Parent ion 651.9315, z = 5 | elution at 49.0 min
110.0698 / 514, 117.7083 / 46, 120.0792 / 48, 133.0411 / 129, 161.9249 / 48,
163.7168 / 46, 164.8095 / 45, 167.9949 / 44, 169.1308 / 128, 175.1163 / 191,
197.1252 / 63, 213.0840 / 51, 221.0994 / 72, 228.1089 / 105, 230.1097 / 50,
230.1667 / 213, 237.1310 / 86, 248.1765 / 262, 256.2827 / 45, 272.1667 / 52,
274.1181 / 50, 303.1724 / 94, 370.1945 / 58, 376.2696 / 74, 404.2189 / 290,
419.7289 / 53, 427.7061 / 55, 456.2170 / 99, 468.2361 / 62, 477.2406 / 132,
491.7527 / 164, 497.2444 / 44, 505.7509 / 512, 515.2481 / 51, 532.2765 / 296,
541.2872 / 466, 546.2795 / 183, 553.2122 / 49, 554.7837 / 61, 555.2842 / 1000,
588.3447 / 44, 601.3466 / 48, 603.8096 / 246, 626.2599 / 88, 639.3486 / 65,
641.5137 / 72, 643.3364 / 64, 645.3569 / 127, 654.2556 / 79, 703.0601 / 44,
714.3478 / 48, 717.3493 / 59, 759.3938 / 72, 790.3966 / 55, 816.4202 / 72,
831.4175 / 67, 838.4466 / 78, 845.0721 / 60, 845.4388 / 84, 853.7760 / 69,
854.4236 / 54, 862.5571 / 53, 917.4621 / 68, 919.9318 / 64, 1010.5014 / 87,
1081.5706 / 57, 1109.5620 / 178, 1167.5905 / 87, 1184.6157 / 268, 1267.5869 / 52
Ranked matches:
1) VHK[TMT6plex]EDDGVPVIC[Carbamidomethyl]QVEHPAVTGNLQTQR: very strong, 99%
PTMs: a TMT 6/10/11-plex tag on K3 and carbamidomethylation on C12
Formula: C136[13C]4H228N41[15N]O45S
Precursor error: -14.0 ppm
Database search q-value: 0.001
Source protein: Cell adhesion molecule 1 (Cadm1, Q8R5M8)
Position in protein: 212-238
Peak annotations:
* 555.2842 = b8²⁺
* 110.0698 = imm. H
* 505.7509 = b7²⁺
* 532.2765 = y4
* 404.2189 = y3
* 1184.6157 = y11
* 603.8096 = b9²⁺
* 230.1667 = whole tag
* 175.1163 = y1
* 546.2795 = b8-H2O²⁺
* 1109.5620 = b8
* 477.2406 = b6²⁺
* 133.0411 = imm. C(cam)
* 169.1308 = int. VP-CO
* 645.3569 = y5
* 303.1724 = y2
* 1167.5905 = y11-NH3
* 1010.5014 = b7
* 237.1310 = b2
* 838.4466 = b5
* 759.3938 = y6
* 816.4202 = y7
* 917.4621 = y8
* 197.1252 = int. VP
* 468.2361 = b6-H2O²⁺
* 845.0721 = y23³⁺
* 717.3493 = y13-NH3²⁺
* 1081.5706 = a8
* 419.7289 = b5²⁺
* 515.2481 = y4-NH3
* 230.1097 = int. QT
* 274.1181 = int. IC[Carbamidomethyl]

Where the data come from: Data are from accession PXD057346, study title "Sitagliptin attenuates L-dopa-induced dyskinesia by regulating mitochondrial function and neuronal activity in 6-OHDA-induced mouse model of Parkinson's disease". The sample analysed here came from Mus musculus. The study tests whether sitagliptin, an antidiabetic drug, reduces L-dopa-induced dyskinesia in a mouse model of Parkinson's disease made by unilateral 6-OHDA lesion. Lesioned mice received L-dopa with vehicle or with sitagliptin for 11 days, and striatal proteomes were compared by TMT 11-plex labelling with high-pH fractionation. Experimental condition: run type: fraction series; material: striatum; mixed conditions: vehicle + L-dopa and sitagliptin + L-dopa; fraction: fraction 11. enzyme=trypsin. Setup: Orbitrap Exploris 240, HCD.